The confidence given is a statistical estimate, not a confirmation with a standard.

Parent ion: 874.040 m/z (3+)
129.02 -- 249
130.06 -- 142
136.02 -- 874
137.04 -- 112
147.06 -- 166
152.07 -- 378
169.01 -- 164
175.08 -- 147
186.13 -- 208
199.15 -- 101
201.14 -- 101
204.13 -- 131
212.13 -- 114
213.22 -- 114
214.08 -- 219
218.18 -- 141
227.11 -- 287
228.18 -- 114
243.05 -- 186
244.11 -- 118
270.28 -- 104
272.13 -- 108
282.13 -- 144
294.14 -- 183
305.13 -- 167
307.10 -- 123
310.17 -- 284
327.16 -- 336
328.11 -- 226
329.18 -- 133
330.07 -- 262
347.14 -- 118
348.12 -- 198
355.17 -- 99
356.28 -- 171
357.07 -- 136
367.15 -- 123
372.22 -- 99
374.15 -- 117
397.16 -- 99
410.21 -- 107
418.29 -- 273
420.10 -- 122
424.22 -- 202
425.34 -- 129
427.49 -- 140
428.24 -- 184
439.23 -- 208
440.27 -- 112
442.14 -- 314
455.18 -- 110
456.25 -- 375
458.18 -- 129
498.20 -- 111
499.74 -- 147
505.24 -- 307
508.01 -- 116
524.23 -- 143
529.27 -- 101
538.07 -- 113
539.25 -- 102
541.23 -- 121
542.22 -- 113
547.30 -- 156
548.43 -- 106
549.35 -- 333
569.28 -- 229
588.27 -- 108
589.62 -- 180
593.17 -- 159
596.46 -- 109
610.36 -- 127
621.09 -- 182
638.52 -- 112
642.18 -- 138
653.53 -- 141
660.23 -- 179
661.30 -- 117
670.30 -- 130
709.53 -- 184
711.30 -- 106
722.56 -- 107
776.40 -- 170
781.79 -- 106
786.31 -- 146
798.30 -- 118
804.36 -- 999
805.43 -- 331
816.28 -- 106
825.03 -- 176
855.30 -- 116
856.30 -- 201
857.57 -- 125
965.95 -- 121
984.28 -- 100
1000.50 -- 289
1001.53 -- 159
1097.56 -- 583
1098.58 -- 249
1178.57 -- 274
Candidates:
1. QENSSNSS(ph)PAPETNPPVPSDGTEAK | 85%
2. QENSSNS(ph)SPAPETNPPVPSDGTEAK | 10%
PTMs: phosphorylation on S8
Calculated mass: 2619.0974 Da
Bonds covered: 9 of 24
Species: Mus musculus
Peaks accounted for, taking the likeliest candidate:
147.06: y1
218.18: y2
347.14: y3
372.22: b3
442.14: b4-NH3
505.24: y5
549.35: y11(2+)
660.23: b6
804.36: y8
816.28: b8-H3PO4
1000.50: y10
1001.53: y10 13C
1097.56: y11
1098.58: y11 13C

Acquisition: The sample analysed here came from Mus musculus. Acquisition instrument: Orbitrap Fusion Lumos. Low-resolution MS/MS; allow 0.5 m/z on fragment masses.